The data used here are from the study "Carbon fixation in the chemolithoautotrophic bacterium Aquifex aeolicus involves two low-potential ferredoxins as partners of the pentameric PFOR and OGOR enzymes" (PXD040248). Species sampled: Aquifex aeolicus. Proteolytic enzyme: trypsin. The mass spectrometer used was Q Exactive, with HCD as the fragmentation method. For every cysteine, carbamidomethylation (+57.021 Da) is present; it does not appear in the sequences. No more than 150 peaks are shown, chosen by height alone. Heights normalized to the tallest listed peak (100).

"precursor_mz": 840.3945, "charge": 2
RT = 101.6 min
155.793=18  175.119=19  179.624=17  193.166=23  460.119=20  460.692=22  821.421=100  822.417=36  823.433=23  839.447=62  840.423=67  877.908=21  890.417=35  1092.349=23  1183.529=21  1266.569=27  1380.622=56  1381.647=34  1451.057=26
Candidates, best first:
#1 IWNGCEVPYSVAER [90%]
Theoretical neutral mass: 1678.7773 Da
Error: -1.7 ppm
Cleavages seen: 4 of 13
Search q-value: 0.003
Protein: Shikimate dehydrogenase (NADP(+)) (aroE, O67049)
Residues: 249-262
Organism: Aquifex aeolicus
Annotated peaks:
175.119  y1
821.421  y7
822.417  y7+i
1266.569  y11
1380.622  y12